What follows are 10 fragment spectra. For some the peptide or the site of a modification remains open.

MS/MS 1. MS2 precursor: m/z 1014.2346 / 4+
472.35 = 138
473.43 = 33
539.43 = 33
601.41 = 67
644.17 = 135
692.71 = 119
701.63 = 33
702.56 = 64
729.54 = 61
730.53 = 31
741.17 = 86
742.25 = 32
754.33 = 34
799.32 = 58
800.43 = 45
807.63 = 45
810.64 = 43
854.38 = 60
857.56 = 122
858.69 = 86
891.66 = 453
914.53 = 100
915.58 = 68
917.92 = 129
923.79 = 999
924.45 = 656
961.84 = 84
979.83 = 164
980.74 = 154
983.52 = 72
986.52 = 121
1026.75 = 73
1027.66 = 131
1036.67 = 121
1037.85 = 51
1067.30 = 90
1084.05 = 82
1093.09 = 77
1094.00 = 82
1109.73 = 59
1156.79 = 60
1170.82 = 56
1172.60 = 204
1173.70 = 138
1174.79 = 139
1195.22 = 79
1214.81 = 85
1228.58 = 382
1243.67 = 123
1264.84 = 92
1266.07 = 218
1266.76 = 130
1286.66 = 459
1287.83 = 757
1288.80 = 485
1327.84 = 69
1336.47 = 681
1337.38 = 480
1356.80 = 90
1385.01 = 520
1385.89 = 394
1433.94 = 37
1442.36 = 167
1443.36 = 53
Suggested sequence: MKLPGHEESYNPPPEYLLSEEEKLAWEQQEPAER [0.99]
What each peak is:
472.35 = 138 = y4
473.43 = 33 = y4 M+1
539.43 = 33 = n/a
601.41 = 67 = y5
644.17 = 135 = b11 2+
692.71 = 119 = b12 2+
701.63 = 33 = n/a
702.56 = 64 = n/a
729.54 = 61 = y6
730.53 = 31 = y6 M+1
741.17 = 86 = b13 2+
742.25 = 32 = n/a
754.33 = 34 = n/a
799.32 = 58 = n/a
800.43 = 45 = n/a
807.63 = 45 = y13 2+
810.64 = 43 = n/a
854.38 = 60 = n/a
857.56 = 122 = y7
858.69 = 86 = y7 M+1
891.66 = 453 = n/a
914.53 = 100 = n/a
915.58 = 68 = n/a
917.92 = 129 = n/a
923.79 = 999 = y23 3+
924.45 = 656 = n/a
961.84 = 84 = y24 3+ or b25 3+
979.83 = 164 = n/a
980.74 = 154 = n/a
983.52 = 72 = n/a
986.52 = 121 = y8
1026.75 = 73 = n/a
1027.66 = 131 = y17-H2O 2+
1036.67 = 121 = y17 2+
1037.85 = 51 = n/a
1067.30 = 90 = n/a
1084.05 = 82 = n/a
1093.09 = 77 = y18 2+
1094.00 = 82 = n/a
1109.73 = 59 = n/a
1156.79 = 60 = b20 2+
1170.82 = 56 = n/a
1172.60 = 204 = y9 or b10
1173.70 = 138 = n/a
1174.79 = 139 = y19 2+
1195.22 = 79 = n/a
1214.81 = 85 = n/a
1228.58 = 382 = n/a
1243.67 = 123 = y10
1264.84 = 92 = n/a
1266.07 = 218 = y32 3+
1266.76 = 130 = n/a
1286.66 = 459 = b11
1287.83 = 757 = y21 2+
1288.80 = 485 = n/a
1327.84 = 69 = n/a
1336.47 = 681 = y22 2+
1337.38 = 480 = n/a
1356.80 = 90 = y11
1385.01 = 520 = y23 2+
1385.89 = 394 = n/a
1433.94 = 37 = n/a
1442.36 = 167 = n/a
1443.36 = 53 = n/a

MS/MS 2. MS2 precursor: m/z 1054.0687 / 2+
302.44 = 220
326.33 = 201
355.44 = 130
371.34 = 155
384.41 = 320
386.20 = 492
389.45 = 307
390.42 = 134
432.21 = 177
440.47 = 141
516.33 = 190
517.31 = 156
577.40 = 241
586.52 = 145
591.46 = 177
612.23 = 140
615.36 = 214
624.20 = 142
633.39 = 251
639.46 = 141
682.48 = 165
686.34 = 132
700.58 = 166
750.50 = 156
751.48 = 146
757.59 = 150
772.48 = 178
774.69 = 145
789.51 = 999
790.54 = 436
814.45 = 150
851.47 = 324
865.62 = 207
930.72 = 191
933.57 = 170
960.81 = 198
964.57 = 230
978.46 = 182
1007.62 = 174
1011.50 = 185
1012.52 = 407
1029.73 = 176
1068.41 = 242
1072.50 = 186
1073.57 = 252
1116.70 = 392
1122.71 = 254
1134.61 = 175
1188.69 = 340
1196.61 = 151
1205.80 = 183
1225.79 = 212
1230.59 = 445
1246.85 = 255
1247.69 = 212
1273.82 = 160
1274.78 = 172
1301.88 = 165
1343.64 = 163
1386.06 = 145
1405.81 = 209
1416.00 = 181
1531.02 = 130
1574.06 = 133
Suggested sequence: none found

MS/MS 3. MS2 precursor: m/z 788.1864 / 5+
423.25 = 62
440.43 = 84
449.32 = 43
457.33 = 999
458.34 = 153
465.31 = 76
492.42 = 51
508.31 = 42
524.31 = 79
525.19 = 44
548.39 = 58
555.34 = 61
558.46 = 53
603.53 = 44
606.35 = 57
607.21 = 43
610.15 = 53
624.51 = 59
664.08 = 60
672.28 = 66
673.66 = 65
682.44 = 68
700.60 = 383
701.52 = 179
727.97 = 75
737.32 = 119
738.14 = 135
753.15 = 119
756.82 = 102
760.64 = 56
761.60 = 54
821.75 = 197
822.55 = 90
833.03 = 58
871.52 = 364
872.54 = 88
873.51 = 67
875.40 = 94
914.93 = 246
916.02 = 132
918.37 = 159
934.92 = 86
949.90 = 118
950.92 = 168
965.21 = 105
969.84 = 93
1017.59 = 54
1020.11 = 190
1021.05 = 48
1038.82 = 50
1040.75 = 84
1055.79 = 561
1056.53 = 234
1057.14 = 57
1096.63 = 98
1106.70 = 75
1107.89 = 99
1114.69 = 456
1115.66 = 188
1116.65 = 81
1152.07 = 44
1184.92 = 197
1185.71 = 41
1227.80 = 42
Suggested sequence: LQHEYVPSAHLSAAC[Carbamidomethyl]TC[Carbamidomethyl]LAWAPPGGRPPPDKDGPQR [0.90]
What each peak is:
423.25 = 62 = n/a
440.43 = 84 = n/a
449.32 = 43 = n/a
457.33 = 999 = y4
458.34 = 153 = y4 M+1
465.31 = 76 = n/a
492.42 = 51 = n/a
508.31 = 42 = b4
524.31 = 79 = n/a
525.19 = 44 = n/a
548.39 = 58 = n/a
555.34 = 61 = y5-NH3
558.46 = 53 = n/a
603.53 = 44 = n/a
606.35 = 57 = n/a
607.21 = 43 = n/a
610.15 = 53 = n/a
624.51 = 59 = n/a
664.08 = 60 = n/a
672.28 = 66 = n/a
673.66 = 65 = n/a
682.44 = 68 = n/a
700.60 = 383 = y6
701.52 = 179 = y6 M+1
727.97 = 75 = n/a
737.32 = 119 = y14 2+
738.14 = 135 = n/a
753.15 = 119 = b14 2+
756.82 = 102 = n/a
760.64 = 56 = n/a
761.60 = 54 = n/a
821.75 = 197 = n/a
822.55 = 90 = n/a
833.03 = 58 = b15 2+
871.52 = 364 = n/a
872.54 = 88 = n/a
873.51 = 67 = n/a
875.40 = 94 = n/a
914.93 = 246 = n/a
916.02 = 132 = n/a
918.37 = 159 = n/a
934.92 = 86 = n/a
949.90 = 118 = y18 2+
950.92 = 168 = n/a
965.21 = 105 = n/a
969.84 = 93 = n/a
1017.59 = 54 = n/a
1020.11 = 190 = b18 2+
1021.05 = 48 = n/a
1038.82 = 50 = n/a
1040.75 = 84 = n/a
1055.79 = 561 = b19 2+
1056.53 = 234 = y30 3+
1057.14 = 57 = n/a
1096.63 = 98 = n/a
1106.70 = 75 = y10
1107.89 = 99 = n/a
1114.69 = 456 = n/a
1115.66 = 188 = n/a
1116.65 = 81 = n/a
1152.07 = 44 = n/a
1184.92 = 197 = n/a
1185.71 = 41 = n/a
1227.80 = 42 = n/a

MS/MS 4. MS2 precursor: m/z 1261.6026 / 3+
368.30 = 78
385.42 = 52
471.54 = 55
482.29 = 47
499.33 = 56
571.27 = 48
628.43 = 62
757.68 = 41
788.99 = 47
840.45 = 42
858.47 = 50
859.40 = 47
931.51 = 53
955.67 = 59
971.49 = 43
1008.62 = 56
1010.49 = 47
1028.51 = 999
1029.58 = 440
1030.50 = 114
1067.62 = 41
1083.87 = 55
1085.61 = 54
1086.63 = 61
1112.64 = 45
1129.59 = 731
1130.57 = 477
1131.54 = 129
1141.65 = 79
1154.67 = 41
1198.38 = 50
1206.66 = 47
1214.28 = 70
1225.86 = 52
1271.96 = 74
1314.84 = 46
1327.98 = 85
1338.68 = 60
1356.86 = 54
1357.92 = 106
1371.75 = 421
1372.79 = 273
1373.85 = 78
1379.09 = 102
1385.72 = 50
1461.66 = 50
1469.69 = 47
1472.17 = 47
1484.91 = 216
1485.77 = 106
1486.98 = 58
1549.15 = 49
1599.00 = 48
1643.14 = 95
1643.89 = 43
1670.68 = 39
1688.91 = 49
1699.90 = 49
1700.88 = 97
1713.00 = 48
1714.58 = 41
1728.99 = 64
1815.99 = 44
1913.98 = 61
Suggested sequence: SLQGLPEDGKDESPEEQQSMLLEITPSSEENPLR [0.90]
What each peak is:
368.30 = 78 = n/a
385.42 = 52 = y3
471.54 = 55 = n/a
482.29 = 47 = n/a
499.33 = 56 = n/a
571.27 = 48 = n/a
628.43 = 62 = y5
757.68 = 41 = n/a
788.99 = 47 = n/a
840.45 = 42 = b8
858.47 = 50 = n/a
859.40 = 47 = n/a
931.51 = 53 = y8
955.67 = 59 = n/a
971.49 = 43 = n/a
1008.62 = 56 = b10-NH3
1010.49 = 47 = y9-H2O
1028.51 = 999 = y9
1029.58 = 440 = y9 M+1
1030.50 = 114 = n/a
1067.62 = 41 = n/a
1083.87 = 55 = n/a
1085.61 = 54 = n/a
1086.63 = 61 = n/a
1112.64 = 45 = n/a
1129.59 = 731 = y10
1130.57 = 477 = y10 M+1
1131.54 = 129 = n/a
1141.65 = 79 = n/a
1154.67 = 41 = n/a
1198.38 = 50 = n/a
1206.66 = 47 = b22 2+
1214.28 = 70 = y21 2+
1225.86 = 52 = n/a
1271.96 = 74 = n/a
1314.84 = 46 = n/a
1327.98 = 85 = b24 2+
1338.68 = 60 = b13-H2O
1356.86 = 54 = n/a
1357.92 = 106 = n/a
1371.75 = 421 = y12
1372.79 = 273 = y12 M+1
1373.85 = 78 = n/a
1379.09 = 102 = n/a
1385.72 = 50 = n/a
1461.66 = 50 = n/a
1469.69 = 47 = n/a
1472.17 = 47 = y26 2+
1484.91 = 216 = y13
1485.77 = 106 = y13 M+1
1486.98 = 58 = n/a
1549.15 = 49 = n/a
1599.00 = 48 = n/a
1643.14 = 95 = y29 2+ or b30 2+
1643.89 = 43 = n/a
1670.68 = 39 = n/a
1688.91 = 49 = n/a
1699.90 = 49 = n/a
1700.88 = 97 = n/a
1713.00 = 48 = n/a
1714.58 = 41 = n/a
1728.99 = 64 = y15
1815.99 = 44 = y16
1913.98 = 61 = n/a

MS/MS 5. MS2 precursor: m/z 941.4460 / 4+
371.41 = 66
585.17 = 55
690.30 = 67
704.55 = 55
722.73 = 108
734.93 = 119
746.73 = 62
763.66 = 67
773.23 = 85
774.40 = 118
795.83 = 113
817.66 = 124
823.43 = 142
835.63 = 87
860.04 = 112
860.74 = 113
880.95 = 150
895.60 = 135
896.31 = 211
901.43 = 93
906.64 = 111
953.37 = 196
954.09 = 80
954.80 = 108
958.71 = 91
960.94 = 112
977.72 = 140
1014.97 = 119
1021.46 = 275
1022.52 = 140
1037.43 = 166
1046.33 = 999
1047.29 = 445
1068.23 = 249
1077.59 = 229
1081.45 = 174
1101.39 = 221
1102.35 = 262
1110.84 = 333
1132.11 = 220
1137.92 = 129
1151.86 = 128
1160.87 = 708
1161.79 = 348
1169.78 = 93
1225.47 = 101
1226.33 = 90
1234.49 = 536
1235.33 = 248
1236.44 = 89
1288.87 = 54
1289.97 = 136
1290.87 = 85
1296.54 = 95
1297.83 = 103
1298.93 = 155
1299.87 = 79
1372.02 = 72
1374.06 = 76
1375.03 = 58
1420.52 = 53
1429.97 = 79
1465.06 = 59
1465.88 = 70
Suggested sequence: C[Carbamidomethyl]PIYSTLADFQFTQWDAESHEESVSALLDKFK [0.99]
What each peak is:
371.41 = 66 = b3
585.17 = 55 = n/a
690.30 = 67 = n/a
704.55 = 55 = n/a
722.73 = 108 = n/a
734.93 = 119 = n/a
746.73 = 62 = n/a
763.66 = 67 = y6
773.23 = 85 = n/a
774.40 = 118 = y20 3+
795.83 = 113 = n/a
817.66 = 124 = n/a
823.43 = 142 = y21 3+
835.63 = 87 = n/a
860.04 = 112 = y15 2+ or y22-H2O 3+
860.74 = 113 = n/a
880.95 = 150 = n/a
895.60 = 135 = y16 2+
896.31 = 211 = n/a
901.43 = 93 = n/a
906.64 = 111 = b8
953.37 = 196 = y24 3+ or y17 2+
954.09 = 80 = n/a
954.80 = 108 = n/a
958.71 = 91 = n/a
960.94 = 112 = n/a
977.72 = 140 = n/a
1014.97 = 119 = n/a
1021.46 = 275 = b9
1022.52 = 140 = b9 M+1
1037.43 = 166 = n/a
1046.33 = 999 = y18 2+
1047.29 = 445 = n/a
1068.23 = 249 = n/a
1077.59 = 229 = n/a
1081.45 = 174 = n/a
1101.39 = 221 = n/a
1102.35 = 262 = n/a
1110.84 = 333 = n/a
1132.11 = 220 = n/a
1137.92 = 129 = n/a
1151.86 = 128 = n/a
1160.87 = 708 = y20 2+
1161.79 = 348 = n/a
1169.78 = 93 = n/a
1225.47 = 101 = n/a
1226.33 = 90 = n/a
1234.49 = 536 = y21 2+
1235.33 = 248 = n/a
1236.44 = 89 = n/a
1288.87 = 54 = n/a
1289.97 = 136 = n/a
1290.87 = 85 = n/a
1296.54 = 95 = b11
1297.83 = 103 = n/a
1298.93 = 155 = n/a
1299.87 = 79 = n/a
1372.02 = 72 = n/a
1374.06 = 76 = n/a
1375.03 = 58 = n/a
1420.52 = 53 = n/a
1429.97 = 79 = n/a
1465.06 = 59 = n/a
1465.88 = 70 = n/a

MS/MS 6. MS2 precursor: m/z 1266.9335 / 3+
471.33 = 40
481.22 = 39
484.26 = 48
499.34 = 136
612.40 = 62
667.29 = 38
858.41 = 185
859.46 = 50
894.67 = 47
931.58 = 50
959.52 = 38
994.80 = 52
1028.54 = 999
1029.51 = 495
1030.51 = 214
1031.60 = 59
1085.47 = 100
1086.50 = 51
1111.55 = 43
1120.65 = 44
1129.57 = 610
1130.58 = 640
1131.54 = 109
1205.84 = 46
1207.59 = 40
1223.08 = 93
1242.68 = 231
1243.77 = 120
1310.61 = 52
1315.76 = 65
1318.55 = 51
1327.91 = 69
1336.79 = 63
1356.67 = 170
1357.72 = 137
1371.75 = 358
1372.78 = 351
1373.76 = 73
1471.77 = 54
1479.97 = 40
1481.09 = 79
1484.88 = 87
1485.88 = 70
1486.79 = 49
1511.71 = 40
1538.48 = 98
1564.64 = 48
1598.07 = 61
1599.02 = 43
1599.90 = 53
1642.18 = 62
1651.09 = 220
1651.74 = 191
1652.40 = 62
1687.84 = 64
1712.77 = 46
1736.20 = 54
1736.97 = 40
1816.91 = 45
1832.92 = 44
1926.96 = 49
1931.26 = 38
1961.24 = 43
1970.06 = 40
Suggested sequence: SLQGLPEDGKDESPEEQQSM[Oxidation]LLEITPSSEENPLR [0.90]
What each peak is:
471.33 = 40 = a5
481.22 = 39 = n/a
484.26 = 48 = n/a
499.34 = 136 = y4 or b5
612.40 = 62 = n/a
667.29 = 38 = n/a
858.41 = 185 = n/a
859.46 = 50 = n/a
894.67 = 47 = n/a
931.58 = 50 = y8
959.52 = 38 = n/a
994.80 = 52 = n/a
1028.54 = 999 = y9
1029.51 = 495 = y9 M+1
1030.51 = 214 = n/a
1031.60 = 59 = n/a
1085.47 = 100 = n/a
1086.50 = 51 = n/a
1111.55 = 43 = y10-H2O
1120.65 = 44 = n/a
1129.57 = 610 = y10
1130.58 = 640 = n/a
1131.54 = 109 = n/a
1205.84 = 46 = n/a
1207.59 = 40 = n/a
1223.08 = 93 = n/a
1242.68 = 231 = y11
1243.77 = 120 = y11 M+1
1310.61 = 52 = n/a
1315.76 = 65 = n/a
1318.55 = 51 = n/a
1327.91 = 69 = n/a
1336.79 = 63 = n/a
1356.67 = 170 = b13
1357.72 = 137 = b13 M+1
1371.75 = 358 = y12
1372.78 = 351 = y12 M+1
1373.76 = 73 = n/a
1471.77 = 54 = n/a
1479.97 = 40 = n/a
1481.09 = 79 = n/a
1484.88 = 87 = y13
1485.88 = 70 = y13 M+1
1486.79 = 49 = n/a
1511.71 = 40 = n/a
1538.48 = 98 = n/a
1564.64 = 48 = n/a
1598.07 = 61 = n/a
1599.02 = 43 = n/a
1599.90 = 53 = n/a
1642.18 = 62 = n/a
1651.09 = 220 = y29 2+ or b30 2+
1651.74 = 191 = n/a
1652.40 = 62 = n/a
1687.84 = 64 = n/a
1712.77 = 46 = n/a
1736.20 = 54 = n/a
1736.97 = 40 = n/a
1816.91 = 45 = n/a
1832.92 = 44 = n/a
1926.96 = 49 = n/a
1931.26 = 38 = n/a
1961.24 = 43 = n/a
1970.06 = 40 = n/a

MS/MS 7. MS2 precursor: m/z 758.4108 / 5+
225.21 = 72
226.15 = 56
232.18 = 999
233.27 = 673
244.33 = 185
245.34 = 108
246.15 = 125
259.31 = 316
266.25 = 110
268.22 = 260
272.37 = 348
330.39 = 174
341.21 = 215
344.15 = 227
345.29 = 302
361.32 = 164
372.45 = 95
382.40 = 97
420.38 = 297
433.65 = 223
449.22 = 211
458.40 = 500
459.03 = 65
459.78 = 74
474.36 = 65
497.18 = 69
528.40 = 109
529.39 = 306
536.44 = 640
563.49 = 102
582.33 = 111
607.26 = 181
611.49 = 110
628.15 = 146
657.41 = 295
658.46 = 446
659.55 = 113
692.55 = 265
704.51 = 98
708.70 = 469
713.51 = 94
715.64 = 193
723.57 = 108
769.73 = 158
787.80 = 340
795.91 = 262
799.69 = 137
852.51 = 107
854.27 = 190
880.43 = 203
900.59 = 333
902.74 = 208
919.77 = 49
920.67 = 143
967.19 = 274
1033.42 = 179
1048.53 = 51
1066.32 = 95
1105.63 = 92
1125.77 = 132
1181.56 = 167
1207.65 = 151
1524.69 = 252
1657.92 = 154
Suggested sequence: VLALQHLKEVIETSKFLQEGFDQSFIEEAILGR [0.90]
What each peak is:
225.21 = 72 = n/a
226.15 = 56 = n/a
232.18 = 999 = y2
233.27 = 673 = n/a
244.33 = 185 = n/a
245.34 = 108 = n/a
246.15 = 125 = n/a
259.31 = 316 = n/a
266.25 = 110 = b3-H2O
268.22 = 260 = n/a
272.37 = 348 = n/a
330.39 = 174 = n/a
341.21 = 215 = n/a
344.15 = 227 = n/a
345.29 = 302 = y3
361.32 = 164 = n/a
372.45 = 95 = n/a
382.40 = 97 = n/a
420.38 = 297 = n/a
433.65 = 223 = n/a
449.22 = 211 = n/a
458.40 = 500 = y4
459.03 = 65 = n/a
459.78 = 74 = n/a
474.36 = 65 = n/a
497.18 = 69 = n/a
528.40 = 109 = n/a
529.39 = 306 = y5
536.44 = 640 = n/a
563.49 = 102 = n/a
582.33 = 111 = n/a
607.26 = 181 = n/a
611.49 = 110 = n/a
628.15 = 146 = n/a
657.41 = 295 = n/a
658.46 = 446 = y6
659.55 = 113 = y6 M+1
692.55 = 265 = n/a
704.51 = 98 = n/a
708.70 = 469 = n/a
713.51 = 94 = n/a
715.64 = 193 = n/a
723.57 = 108 = n/a
769.73 = 158 = n/a
787.80 = 340 = n/a
795.91 = 262 = n/a
799.69 = 137 = n/a
852.51 = 107 = n/a
854.27 = 190 = n/a
880.43 = 203 = n/a
900.59 = 333 = y8
902.74 = 208 = n/a
919.77 = 49 = n/a
920.67 = 143 = n/a
967.19 = 274 = n/a
1033.42 = 179 = n/a
1048.53 = 51 = n/a
1066.32 = 95 = n/a
1105.63 = 92 = n/a
1125.77 = 132 = n/a
1181.56 = 167 = n/a
1207.65 = 151 = n/a
1524.69 = 252 = y13
1657.92 = 154 = n/a

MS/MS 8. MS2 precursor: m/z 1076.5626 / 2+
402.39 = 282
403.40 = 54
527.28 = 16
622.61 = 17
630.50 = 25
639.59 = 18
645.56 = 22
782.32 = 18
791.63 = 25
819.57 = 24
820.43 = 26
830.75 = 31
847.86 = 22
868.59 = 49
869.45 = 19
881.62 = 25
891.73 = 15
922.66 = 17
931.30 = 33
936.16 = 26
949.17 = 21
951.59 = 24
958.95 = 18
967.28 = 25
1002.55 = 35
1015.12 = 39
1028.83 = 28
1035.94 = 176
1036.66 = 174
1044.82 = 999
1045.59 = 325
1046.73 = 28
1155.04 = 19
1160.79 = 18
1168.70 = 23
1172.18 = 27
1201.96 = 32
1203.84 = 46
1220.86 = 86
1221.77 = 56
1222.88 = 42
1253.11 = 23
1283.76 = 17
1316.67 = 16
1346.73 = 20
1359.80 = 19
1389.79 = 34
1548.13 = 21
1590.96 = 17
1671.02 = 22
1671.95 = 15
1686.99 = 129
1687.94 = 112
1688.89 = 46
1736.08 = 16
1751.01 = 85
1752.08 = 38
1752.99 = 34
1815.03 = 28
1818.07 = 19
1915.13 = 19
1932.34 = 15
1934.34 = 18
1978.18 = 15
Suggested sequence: unknown

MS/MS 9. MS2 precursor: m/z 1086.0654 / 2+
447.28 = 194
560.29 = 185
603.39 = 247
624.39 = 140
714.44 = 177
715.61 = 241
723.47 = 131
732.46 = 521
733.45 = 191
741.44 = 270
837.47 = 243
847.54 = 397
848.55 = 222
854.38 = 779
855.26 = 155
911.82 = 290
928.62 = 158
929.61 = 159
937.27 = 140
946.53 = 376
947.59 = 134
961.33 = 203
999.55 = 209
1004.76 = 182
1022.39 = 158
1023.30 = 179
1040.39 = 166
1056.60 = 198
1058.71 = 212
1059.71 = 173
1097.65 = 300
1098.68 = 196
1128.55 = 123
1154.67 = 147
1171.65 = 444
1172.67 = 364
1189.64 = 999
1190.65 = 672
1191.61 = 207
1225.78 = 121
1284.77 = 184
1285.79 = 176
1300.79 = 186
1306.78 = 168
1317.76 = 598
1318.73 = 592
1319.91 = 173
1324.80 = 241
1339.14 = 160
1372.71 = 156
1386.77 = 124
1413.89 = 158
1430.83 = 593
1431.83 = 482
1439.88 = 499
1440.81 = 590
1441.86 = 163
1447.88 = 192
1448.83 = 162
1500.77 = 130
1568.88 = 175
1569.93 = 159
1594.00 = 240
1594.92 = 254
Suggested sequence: SYVDLYLKDKVDETGNALK [0.99]
What each peak is:
447.28 = 194 = b4-H2O
560.29 = 185 = b5-H2O
603.39 = 247 = y6
624.39 = 140 = n/a
714.44 = 177 = y7-H2O
715.61 = 241 = n/a
723.47 = 131 = b6-H2O
732.46 = 521 = y7
733.45 = 191 = y7 M+1
741.44 = 270 = b6
837.47 = 243 = n/a
847.54 = 397 = y8
848.55 = 222 = y8 M+1
854.38 = 779 = b7 or y15 2+
855.26 = 155 = n/a
911.82 = 290 = n/a
928.62 = 158 = n/a
929.61 = 159 = n/a
937.27 = 140 = n/a
946.53 = 376 = y9
947.59 = 134 = y9 M+1
961.33 = 203 = y17 2+
999.55 = 209 = n/a
1004.76 = 182 = n/a
1022.39 = 158 = n/a
1023.30 = 179 = n/a
1040.39 = 166 = n/a
1056.60 = 198 = y10-H2O
1058.71 = 212 = n/a
1059.71 = 173 = n/a
1097.65 = 300 = b9
1098.68 = 196 = b9 M+1
1128.55 = 123 = n/a
1154.67 = 147 = n/a
1171.65 = 444 = n/a
1172.67 = 364 = n/a
1189.64 = 999 = y11
1190.65 = 672 = y11 M+1
1191.61 = 207 = n/a
1225.78 = 121 = b10
1284.77 = 184 = n/a
1285.79 = 176 = n/a
1300.79 = 186 = y12-NH3
1306.78 = 168 = b11-H2O
1317.76 = 598 = y12
1318.73 = 592 = y12 M+1
1319.91 = 173 = n/a
1324.80 = 241 = b11
1339.14 = 160 = n/a
1372.71 = 156 = n/a
1386.77 = 124 = n/a
1413.89 = 158 = n/a
1430.83 = 593 = y13
1431.83 = 482 = y13 M+1
1439.88 = 499 = b12
1440.81 = 590 = n/a
1441.86 = 163 = n/a
1447.88 = 192 = n/a
1448.83 = 162 = n/a
1500.77 = 130 = n/a
1568.88 = 175 = b13
1569.93 = 159 = b13 M+1
1594.00 = 240 = y14
1594.92 = 254 = y14 M+1

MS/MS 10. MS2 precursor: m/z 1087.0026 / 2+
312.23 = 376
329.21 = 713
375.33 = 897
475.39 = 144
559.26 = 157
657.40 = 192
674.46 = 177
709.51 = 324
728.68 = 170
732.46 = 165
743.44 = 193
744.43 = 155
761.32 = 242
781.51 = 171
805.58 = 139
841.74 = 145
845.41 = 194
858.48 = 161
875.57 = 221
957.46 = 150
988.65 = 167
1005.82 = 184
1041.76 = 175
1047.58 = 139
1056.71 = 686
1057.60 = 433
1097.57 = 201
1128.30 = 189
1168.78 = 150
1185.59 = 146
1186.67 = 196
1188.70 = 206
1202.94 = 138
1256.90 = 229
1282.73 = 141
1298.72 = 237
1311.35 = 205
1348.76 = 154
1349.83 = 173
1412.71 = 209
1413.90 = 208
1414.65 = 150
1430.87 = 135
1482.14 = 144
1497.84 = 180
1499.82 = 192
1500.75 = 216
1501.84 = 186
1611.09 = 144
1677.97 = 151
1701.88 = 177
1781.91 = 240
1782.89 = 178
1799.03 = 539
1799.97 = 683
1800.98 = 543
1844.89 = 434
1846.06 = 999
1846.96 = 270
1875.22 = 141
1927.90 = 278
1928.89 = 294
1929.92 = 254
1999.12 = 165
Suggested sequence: RGDFTTFC[Carbamidomethyl]TVINSPSDEAR [0.99]
What each peak is:
312.23 = 376 = b3-NH3
329.21 = 713 = b3
375.33 = 897 = y3
475.39 = 144 = n/a
559.26 = 157 = b5-H2O or y5-H2O
657.40 = 192 = y6-NH3
674.46 = 177 = y6
709.51 = 324 = n/a
728.68 = 170 = n/a
732.46 = 165 = n/a
743.44 = 193 = y7-H2O
744.43 = 155 = n/a
761.32 = 242 = y7
781.51 = 171 = n/a
805.58 = 139 = n/a
841.74 = 145 = n/a
845.41 = 194 = n/a
858.48 = 161 = y8-NH3
875.57 = 221 = y8
957.46 = 150 = a8
988.65 = 167 = y9
1005.82 = 184 = n/a
1041.76 = 175 = n/a
1047.58 = 139 = n/a
1056.71 = 686 = n/a
1057.60 = 433 = n/a
1097.57 = 201 = n/a
1128.30 = 189 = n/a
1168.78 = 150 = n/a
1185.59 = 146 = b10
1186.67 = 196 = n/a
1188.70 = 206 = y11
1202.94 = 138 = n/a
1256.90 = 229 = n/a
1282.73 = 141 = n/a
1298.72 = 237 = b11
1311.35 = 205 = n/a
1348.76 = 154 = y12
1349.83 = 173 = n/a
1412.71 = 209 = b12
1413.90 = 208 = b12 M+1
1414.65 = 150 = n/a
1430.87 = 135 = n/a
1482.14 = 144 = n/a
1497.84 = 180 = n/a
1499.82 = 192 = b13
1500.75 = 216 = b13 M+1
1501.84 = 186 = n/a
1611.09 = 144 = n/a
1677.97 = 151 = n/a
1701.88 = 177 = n/a
1781.91 = 240 = b16-NH3
1782.89 = 178 = b16-NH3 M+1
1799.03 = 539 = b16
1799.97 = 683 = b16 M+1
1800.98 = 543 = n/a
1844.89 = 434 = y16
1846.06 = 999 = n/a
1846.96 = 270 = n/a
1875.22 = 141 = n/a
1927.90 = 278 = b17
1928.89 = 294 = b17 M+1
1929.92 = 254 = n/a
1999.12 = 165 = n/a

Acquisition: Sample from Gallus gallus. SILAC labelling (Arg10, Lys8), chromosome scaffold isolation; LC-MS/MS on LTQ Orbitrap Velos with CID and ion trap MS2. Digestion protease: trypsin. Tandem mass spectra were obtained on LTQ Orbitrap Velos. MS2 resolution: low (0.5 m/z tolerance).